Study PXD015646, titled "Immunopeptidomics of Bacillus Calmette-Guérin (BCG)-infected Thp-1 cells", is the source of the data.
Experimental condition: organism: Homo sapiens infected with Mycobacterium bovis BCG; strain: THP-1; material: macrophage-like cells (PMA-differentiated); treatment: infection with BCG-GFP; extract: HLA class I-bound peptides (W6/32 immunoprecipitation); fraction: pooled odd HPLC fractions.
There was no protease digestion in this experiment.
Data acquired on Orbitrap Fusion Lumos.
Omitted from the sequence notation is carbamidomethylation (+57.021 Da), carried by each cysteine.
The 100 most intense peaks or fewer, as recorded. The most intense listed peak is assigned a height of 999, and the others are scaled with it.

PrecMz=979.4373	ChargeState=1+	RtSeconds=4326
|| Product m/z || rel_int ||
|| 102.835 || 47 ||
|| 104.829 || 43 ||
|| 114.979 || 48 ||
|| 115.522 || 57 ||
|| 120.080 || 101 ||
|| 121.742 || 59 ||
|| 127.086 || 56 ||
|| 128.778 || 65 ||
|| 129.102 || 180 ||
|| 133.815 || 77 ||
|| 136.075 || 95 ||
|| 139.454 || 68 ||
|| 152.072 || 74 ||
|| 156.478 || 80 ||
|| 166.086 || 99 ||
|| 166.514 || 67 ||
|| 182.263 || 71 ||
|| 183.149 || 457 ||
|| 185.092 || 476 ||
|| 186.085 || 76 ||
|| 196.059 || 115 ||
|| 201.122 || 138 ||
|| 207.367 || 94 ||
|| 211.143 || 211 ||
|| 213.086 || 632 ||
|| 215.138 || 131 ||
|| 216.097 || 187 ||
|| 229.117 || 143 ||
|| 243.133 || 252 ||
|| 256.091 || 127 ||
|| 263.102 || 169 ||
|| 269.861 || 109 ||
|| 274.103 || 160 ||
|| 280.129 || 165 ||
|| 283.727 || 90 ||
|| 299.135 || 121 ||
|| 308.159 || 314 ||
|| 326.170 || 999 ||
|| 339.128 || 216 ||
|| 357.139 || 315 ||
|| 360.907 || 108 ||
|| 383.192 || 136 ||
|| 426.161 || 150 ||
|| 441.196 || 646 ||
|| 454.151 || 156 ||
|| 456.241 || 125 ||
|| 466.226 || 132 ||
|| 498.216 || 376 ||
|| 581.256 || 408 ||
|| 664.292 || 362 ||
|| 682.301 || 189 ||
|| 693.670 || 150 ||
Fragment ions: y1 +F at 166.086, y2 +N at 280.129, b2 +DP at 213.086, b3 +I at 326.170, b4 +D at 441.196, b5 +G at 498.216, b6-H2O at 581.256, b7-H2O at 682.301, a2 at 185.092, int. PI-CO at 183.149, int. ID-CO at 201.122, int. PI at 211.143, int. TN at 216.097, int. ID at 229.117, int. DGT-H2O at 256.091, int. DGT at 274.103, int. PIDG at 383.192, immonium F at 120.080
Putative IDs:
1. DPIDGTTNF (confident, 99%)
PTMs: none
Molecular formula: C42H62N10O17
Matched intensity: 57%
Backbone bonds with an ion: 6 of 8
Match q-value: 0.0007
From protein: Inositol monophosphatase 1 (IMPA1, P29218)
Residues the ladder does not order: D1-P2